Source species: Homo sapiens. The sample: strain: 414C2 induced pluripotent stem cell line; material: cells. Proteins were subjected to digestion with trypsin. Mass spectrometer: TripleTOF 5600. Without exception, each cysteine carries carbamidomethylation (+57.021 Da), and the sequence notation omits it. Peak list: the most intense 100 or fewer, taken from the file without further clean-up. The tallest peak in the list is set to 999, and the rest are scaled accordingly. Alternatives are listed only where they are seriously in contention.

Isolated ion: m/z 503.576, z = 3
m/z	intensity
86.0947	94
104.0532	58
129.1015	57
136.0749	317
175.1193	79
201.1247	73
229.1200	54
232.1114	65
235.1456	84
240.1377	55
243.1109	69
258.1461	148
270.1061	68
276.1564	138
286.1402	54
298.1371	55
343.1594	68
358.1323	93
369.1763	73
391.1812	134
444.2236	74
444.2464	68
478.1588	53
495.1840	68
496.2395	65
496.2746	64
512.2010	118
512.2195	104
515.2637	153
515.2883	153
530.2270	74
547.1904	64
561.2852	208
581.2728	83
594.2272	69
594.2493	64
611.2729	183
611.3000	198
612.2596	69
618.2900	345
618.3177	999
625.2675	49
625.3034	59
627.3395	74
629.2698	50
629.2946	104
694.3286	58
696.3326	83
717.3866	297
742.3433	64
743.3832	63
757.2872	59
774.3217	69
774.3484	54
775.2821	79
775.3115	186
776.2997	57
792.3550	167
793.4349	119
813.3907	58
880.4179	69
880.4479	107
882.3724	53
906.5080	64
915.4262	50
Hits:
1) NQDATVYVGGLDEK, 0.99
PTMs: none | Formula: C64H101N17O25 | Theoretical neutral mass: 1507.7155 Da | Share of listed intensity explained: 54% | Bonds covered: 9 of 13 | From protein: Splicing factor 3B subunit 4 (SF3B4, Q15427) | Taxon: Homo sapiens | Neutral mass: 1507.706 Da
What each peak is: 276.1564 (y2 +EK); 391.1812 (y3 +D); 561.2852 (y5 +GL); 618.3177 (y6 +G); 717.3866 (y7 +V); 880.4479 (y8 +Y); 243.1109 (b2 +NQ); 358.1323 (b3 +D); 530.2270 (b5 +AT); 629.2946 (b6 +V); 792.3550 (b7 +Y); 129.1015 (y1-H2O); 258.1461 (y2-H2O); 625.3034 (y12-NH3++); 512.2010 (b5-H2O); 611.2729 (b6-H2O); 612.2596 (b6-NH3); 774.3484 (b7-H2O); 775.3115 (b7-NH3); 201.1247 (int TV); 229.1200 (int LD); 286.1402 (int GLD); 86.0947 (imm. L/I); 136.0749 (imm. Y)